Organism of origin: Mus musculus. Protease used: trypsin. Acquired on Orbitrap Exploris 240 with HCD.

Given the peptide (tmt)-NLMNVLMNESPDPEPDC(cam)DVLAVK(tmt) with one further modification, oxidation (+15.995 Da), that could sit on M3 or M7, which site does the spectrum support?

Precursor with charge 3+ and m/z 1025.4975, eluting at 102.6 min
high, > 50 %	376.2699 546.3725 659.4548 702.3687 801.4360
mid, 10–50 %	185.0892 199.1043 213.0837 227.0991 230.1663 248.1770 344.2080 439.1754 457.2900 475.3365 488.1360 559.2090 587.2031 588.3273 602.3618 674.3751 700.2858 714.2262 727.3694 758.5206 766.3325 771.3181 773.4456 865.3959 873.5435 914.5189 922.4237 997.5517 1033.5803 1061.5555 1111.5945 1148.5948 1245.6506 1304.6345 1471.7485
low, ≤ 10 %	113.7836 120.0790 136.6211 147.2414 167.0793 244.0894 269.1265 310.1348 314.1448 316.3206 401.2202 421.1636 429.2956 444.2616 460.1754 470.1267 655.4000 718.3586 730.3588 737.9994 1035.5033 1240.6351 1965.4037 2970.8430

M7 carries the modification: (tmt)-NLMNVLM(ox)NESPDPEPDC(cam)DVLAVK(tmt). A fit to b4 at 702.3687, b5 at 801.4360 and b6 at 914.5189 is obtained with M7 and not with M3.

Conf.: 99%
What each peak is: 702.3687 b4, 801.4360 b5, 376.2699 y1, 546.3725 y3, 659.4548 y4, 230.1663 intact tag, 227.0991 PE internal, 914.5189 b6, 1245.6506 y9, 588.3273 b3, 475.3365 y2, 213.0837 PD internal, 488.1360 PDC(cam)D internal, 457.2900 b2, 587.2031 PDC(cam)DV internal, 773.4456 a5, 185.0892 SP internal, 199.1043 PE-CO internal, 758.5206 y5, 344.2080 b1, 997.5517 b7-CH4SO, 1033.5803 y7, 439.1754 PDPE internal, 1111.5945 b8-CH4SO, 700.2858 PDC(cam)DVL internal, 1471.7485 y11, 1148.5948 y8, 873.5435 y6, 727.3694 y11-H2O²⁺, 1304.6345 b9, 1061.5555 b7, 674.3751 a4, 714.2262 PEPDC(cam)D internal, 429.2956 a2, 244.0894 NE internal, 310.1348 PDP internal, 1240.6351 b9-CH4SO, 167.0793 SP-H2O internal